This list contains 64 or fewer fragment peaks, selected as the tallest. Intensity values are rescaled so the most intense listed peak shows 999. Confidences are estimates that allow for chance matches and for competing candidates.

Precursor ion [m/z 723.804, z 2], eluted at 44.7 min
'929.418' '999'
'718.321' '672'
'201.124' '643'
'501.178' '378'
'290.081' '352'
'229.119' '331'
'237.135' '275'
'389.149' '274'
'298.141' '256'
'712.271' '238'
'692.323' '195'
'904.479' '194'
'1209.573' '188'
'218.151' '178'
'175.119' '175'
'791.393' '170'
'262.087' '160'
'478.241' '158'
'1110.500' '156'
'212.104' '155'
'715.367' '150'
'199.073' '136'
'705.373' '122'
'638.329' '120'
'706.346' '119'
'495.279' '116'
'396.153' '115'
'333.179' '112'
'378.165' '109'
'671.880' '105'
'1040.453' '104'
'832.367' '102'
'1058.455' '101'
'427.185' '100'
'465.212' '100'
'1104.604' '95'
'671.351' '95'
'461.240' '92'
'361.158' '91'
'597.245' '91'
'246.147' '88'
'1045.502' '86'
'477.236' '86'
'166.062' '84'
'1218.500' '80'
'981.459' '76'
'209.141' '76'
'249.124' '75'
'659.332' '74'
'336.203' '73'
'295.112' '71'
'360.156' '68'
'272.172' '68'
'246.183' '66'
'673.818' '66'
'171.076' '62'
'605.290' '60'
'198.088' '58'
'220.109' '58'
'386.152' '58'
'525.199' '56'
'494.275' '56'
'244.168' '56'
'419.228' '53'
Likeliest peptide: DLC[+57.0215]EPNPC[+57.0215]GAN[+0.9840]AK, near certain, 99%
Modified residues: carbamidomethylation on C3, carbamidomethylation on C8 and deamidation on N11; Molecular formula: C57H91N17O23S2; Share of listed intensity explained: 53%; Organism: Bombyx mori; Precursor neutral mass: 1445.593 Da; Residues whose order the peaks leave open: D1-L2, P7-C8, G9-A10, A12-K13
Peak identities:
| m/z | ion |
|---|---|
| 201.124 | a2 |
| 212.104 | internal-PN |
| 218.151 | y2 |
| 229.119 | b2 |
| 262.087 | internal-C[+57.0215]E-CO |
| 290.081 | internal-C[+57.0215]E |
| 333.179 | y3 |
| 361.158 | a3 |
| 386.152 | internal-PC[+57.0215]GA |
| 389.149 | b3 |
| 461.240 | y5 |
| 465.212 | y9^2+ |
| 501.178 | internal-C[+57.0215]EPN |
| 597.245 | b5-H2O |
| 712.271 | b6-NH3 |
| 718.321 | y7 |
| 832.367 | y8 |
| 929.418 | y9 |
| 1040.453 | y10-H2O |
| 1058.455 | y10 |
| 1218.500 | y11 |

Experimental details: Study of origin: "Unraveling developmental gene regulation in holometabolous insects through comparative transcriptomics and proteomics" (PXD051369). Sample: Bombyx mori. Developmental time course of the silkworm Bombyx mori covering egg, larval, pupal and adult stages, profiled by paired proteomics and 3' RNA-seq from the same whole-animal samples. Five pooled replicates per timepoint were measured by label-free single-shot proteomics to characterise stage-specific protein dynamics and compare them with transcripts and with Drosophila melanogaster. Sample details: material: whole animal; time: pupa, day 3 post-pupation; stage: pupa. Peptides were produced with trypsin as the protease. These are HCD spectra acquired on Orbitrap Exploris 480.